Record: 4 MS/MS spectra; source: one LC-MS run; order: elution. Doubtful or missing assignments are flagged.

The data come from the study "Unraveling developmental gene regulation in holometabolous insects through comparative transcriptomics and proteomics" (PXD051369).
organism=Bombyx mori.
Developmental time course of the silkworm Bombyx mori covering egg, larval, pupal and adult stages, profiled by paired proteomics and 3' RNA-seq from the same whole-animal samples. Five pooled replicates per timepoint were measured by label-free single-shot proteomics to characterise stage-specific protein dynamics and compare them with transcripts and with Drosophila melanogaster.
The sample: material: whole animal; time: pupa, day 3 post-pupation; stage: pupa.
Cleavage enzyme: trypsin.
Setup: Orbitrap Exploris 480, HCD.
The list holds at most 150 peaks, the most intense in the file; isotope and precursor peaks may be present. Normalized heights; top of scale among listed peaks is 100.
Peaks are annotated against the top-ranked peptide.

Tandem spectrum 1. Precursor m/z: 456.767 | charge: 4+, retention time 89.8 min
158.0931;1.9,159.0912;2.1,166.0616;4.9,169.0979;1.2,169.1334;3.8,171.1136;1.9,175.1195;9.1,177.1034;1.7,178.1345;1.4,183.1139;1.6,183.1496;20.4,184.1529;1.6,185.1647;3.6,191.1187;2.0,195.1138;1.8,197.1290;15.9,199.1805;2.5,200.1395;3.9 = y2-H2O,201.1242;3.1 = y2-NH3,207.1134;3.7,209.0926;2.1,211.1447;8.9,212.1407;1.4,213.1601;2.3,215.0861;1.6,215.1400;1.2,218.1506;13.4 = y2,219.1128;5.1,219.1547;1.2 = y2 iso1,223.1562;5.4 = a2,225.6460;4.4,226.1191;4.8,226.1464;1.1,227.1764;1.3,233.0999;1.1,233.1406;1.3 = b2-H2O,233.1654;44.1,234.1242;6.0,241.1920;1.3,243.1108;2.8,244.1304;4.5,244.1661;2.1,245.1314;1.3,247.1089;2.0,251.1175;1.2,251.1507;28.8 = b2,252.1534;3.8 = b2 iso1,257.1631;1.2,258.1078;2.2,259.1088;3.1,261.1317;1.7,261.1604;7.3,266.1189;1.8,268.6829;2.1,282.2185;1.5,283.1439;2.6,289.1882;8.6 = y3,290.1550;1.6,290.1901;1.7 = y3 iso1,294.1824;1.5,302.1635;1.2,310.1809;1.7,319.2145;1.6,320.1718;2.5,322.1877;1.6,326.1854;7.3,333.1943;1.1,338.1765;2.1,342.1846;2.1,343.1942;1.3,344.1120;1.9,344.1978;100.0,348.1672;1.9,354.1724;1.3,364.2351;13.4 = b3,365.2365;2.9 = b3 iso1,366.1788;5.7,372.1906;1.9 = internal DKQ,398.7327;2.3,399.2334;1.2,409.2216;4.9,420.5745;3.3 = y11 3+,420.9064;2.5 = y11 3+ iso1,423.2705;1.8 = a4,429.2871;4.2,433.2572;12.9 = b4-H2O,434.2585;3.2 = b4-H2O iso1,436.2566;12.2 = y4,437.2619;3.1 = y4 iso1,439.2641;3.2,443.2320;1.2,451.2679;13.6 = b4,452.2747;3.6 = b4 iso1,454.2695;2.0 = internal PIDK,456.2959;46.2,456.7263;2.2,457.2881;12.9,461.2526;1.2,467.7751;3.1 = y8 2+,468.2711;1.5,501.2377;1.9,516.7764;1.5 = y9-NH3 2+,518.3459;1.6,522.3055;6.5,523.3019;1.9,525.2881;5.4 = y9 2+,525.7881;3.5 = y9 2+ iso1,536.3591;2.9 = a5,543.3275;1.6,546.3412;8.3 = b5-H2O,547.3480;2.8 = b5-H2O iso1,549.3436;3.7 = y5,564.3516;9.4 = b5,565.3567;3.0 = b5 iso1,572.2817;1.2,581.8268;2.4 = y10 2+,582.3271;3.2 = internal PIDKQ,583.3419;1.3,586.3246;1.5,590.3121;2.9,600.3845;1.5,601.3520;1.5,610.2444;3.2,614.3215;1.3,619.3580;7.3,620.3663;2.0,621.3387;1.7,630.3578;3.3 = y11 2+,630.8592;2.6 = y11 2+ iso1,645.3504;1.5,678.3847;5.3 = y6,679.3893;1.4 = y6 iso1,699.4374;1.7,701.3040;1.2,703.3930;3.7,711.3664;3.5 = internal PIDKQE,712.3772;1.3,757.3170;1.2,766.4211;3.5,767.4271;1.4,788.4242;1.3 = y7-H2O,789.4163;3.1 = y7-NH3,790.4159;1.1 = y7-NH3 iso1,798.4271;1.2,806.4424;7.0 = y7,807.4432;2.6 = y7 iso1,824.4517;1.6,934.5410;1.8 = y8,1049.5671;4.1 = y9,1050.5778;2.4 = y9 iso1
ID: LHLSLPIDKQEIFAAK with an M+1 precursor
Match confidence: 99%
Lower-ranked matches: n/a
Neutral mass: 1823.039 Da (M+1 peak)

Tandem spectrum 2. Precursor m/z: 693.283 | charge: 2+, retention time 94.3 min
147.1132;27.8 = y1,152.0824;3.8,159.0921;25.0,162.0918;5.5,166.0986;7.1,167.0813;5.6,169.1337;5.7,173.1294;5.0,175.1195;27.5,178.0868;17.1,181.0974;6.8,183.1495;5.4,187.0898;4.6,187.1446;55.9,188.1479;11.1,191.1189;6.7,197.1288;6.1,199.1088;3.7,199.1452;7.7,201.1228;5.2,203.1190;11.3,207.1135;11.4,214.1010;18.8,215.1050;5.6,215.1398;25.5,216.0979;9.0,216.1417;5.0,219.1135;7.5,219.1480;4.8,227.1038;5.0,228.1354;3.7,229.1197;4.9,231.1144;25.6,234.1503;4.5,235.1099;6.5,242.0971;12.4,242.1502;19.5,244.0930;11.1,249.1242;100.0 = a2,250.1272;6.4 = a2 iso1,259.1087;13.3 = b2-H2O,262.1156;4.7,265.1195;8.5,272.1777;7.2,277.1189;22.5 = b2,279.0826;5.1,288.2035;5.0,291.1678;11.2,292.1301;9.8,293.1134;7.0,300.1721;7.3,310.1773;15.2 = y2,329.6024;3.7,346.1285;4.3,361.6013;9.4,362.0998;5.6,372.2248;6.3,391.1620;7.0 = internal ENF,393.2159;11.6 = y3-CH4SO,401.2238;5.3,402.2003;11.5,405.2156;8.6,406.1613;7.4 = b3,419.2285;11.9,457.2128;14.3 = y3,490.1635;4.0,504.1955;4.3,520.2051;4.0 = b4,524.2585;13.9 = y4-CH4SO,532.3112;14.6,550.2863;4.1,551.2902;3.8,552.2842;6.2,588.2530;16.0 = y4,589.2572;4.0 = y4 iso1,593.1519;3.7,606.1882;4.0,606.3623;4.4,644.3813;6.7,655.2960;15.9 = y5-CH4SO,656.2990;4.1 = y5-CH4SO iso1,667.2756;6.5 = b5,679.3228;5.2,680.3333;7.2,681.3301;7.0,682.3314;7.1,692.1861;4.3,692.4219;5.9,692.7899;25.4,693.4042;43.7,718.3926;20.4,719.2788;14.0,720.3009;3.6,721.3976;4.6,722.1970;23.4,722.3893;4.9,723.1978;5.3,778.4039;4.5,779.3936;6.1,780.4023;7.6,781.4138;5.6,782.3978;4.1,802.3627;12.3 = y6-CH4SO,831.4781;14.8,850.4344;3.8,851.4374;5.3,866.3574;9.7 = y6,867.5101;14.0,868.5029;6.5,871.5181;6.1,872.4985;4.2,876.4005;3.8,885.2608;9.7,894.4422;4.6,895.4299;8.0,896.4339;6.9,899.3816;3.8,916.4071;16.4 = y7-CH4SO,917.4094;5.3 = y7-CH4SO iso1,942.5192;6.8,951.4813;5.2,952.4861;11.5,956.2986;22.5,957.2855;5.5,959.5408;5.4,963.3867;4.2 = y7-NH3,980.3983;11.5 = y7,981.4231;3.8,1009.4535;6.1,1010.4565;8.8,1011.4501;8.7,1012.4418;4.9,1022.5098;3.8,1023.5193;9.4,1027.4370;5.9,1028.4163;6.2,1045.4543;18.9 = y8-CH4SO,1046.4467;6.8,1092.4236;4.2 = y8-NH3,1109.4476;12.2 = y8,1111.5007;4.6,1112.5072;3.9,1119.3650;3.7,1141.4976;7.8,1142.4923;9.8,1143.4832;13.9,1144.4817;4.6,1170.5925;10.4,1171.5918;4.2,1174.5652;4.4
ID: [Acetyl]-AYENFMMM[Oxidation]YK
Match confidence: 80%
Lower-ranked matches: n/a
Neutral mass: 1384.551 Da

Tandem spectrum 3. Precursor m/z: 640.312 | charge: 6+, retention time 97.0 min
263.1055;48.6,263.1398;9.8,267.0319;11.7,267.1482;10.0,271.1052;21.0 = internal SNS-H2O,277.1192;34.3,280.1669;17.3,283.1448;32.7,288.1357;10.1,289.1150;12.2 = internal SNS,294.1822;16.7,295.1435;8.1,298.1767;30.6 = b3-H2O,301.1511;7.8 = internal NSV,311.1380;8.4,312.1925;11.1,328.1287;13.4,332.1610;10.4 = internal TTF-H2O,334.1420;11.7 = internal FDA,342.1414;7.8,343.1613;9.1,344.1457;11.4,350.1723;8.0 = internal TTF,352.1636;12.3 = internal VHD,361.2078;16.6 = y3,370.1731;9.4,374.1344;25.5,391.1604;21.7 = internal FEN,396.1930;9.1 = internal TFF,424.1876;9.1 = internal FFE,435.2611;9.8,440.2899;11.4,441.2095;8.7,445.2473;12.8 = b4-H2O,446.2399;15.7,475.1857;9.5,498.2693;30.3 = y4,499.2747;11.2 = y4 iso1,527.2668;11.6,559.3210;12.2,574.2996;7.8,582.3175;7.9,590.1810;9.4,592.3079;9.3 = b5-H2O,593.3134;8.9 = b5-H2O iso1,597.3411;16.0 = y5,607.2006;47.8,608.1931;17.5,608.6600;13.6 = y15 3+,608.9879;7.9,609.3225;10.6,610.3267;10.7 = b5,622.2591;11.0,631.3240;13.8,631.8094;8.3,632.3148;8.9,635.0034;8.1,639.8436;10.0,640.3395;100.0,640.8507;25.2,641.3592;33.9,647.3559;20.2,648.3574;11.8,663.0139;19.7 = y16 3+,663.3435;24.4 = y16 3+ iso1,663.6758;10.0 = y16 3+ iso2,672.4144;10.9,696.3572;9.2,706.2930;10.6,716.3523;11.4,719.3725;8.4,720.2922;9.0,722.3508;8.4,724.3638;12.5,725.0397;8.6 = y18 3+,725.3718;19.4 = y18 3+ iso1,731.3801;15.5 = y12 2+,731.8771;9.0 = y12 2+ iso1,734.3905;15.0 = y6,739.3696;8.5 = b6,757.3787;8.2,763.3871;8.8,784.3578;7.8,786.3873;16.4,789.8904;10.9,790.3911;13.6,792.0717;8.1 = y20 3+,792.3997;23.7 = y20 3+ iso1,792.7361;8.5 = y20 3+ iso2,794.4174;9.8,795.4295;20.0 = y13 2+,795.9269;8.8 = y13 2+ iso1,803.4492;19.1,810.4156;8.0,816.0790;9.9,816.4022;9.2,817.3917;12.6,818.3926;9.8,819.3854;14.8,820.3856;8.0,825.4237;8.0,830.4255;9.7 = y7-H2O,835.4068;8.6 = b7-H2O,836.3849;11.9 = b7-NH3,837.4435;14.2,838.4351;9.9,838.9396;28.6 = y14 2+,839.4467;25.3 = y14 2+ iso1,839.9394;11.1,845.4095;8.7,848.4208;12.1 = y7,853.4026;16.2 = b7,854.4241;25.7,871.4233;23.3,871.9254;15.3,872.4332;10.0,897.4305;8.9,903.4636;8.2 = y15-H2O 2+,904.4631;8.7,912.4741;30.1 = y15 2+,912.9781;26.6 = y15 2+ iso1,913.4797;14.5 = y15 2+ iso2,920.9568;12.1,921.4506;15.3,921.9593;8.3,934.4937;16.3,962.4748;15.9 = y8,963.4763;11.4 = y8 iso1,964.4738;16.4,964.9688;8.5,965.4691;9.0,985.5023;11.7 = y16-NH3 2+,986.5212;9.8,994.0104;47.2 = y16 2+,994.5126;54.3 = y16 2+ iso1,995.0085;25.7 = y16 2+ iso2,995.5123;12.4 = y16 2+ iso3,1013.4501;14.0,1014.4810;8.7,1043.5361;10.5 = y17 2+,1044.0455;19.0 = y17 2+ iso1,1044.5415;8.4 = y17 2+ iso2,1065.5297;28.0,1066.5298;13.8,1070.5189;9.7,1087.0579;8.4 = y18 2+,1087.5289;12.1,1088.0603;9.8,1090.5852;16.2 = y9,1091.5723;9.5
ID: LTTFFENFEFDASNSVYFSKEEIKNNHVHDVK with an M+1 precursor
Match confidence: 95%
Lower-ranked matches: n/a
Neutral mass: 3835.828 Da (M+1 peak)

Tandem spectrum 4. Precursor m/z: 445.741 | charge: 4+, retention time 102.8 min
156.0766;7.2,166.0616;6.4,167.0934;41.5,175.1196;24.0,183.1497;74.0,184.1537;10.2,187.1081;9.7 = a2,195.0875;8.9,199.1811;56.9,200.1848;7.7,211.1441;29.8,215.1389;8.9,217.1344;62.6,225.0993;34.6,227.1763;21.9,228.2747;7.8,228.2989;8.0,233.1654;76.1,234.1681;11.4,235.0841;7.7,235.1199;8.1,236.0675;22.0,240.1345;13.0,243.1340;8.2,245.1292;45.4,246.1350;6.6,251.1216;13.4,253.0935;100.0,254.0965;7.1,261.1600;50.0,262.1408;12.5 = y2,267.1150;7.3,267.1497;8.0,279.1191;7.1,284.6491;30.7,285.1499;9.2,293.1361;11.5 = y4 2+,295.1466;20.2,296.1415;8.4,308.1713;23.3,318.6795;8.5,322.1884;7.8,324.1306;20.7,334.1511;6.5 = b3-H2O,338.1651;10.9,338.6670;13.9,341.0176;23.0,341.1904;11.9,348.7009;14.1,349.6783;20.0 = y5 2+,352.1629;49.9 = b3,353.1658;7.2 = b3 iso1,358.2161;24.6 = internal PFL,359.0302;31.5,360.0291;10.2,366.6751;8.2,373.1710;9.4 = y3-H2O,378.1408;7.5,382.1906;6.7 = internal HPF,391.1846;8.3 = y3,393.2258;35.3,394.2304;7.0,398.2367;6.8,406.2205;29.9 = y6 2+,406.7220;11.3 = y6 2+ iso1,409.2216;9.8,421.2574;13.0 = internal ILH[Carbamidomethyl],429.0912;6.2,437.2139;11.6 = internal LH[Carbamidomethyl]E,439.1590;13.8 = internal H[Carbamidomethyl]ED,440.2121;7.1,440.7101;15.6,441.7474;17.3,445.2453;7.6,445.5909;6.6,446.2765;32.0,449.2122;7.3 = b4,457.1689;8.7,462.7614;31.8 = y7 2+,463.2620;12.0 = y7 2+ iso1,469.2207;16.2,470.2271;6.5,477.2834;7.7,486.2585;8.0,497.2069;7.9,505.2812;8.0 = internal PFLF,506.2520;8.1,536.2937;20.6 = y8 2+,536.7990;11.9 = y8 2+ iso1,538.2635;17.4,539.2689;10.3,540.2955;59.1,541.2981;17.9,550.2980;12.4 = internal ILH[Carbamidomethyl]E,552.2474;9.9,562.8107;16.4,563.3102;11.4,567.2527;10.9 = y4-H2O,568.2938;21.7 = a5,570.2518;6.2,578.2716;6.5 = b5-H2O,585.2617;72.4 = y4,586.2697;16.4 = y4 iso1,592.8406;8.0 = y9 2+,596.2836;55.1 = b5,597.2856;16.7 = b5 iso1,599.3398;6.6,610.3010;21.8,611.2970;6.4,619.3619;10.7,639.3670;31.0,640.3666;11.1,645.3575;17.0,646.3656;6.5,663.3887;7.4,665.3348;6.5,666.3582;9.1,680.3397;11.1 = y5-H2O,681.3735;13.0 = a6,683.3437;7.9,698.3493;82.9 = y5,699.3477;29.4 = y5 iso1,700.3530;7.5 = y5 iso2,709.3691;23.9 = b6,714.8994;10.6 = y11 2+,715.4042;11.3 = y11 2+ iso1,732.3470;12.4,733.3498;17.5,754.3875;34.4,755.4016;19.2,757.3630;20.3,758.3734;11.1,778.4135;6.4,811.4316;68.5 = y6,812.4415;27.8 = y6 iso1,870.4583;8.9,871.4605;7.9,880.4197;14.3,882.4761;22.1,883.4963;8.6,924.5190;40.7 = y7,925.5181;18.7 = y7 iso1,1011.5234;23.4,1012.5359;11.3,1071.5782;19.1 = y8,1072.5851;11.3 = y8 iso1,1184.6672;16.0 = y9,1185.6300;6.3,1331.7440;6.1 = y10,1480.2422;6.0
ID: VDHPFLFLILH[Carbamidomethyl]EDK
Match confidence: 90%
Lower-ranked matches: n/a
Neutral mass: 1778.935 Da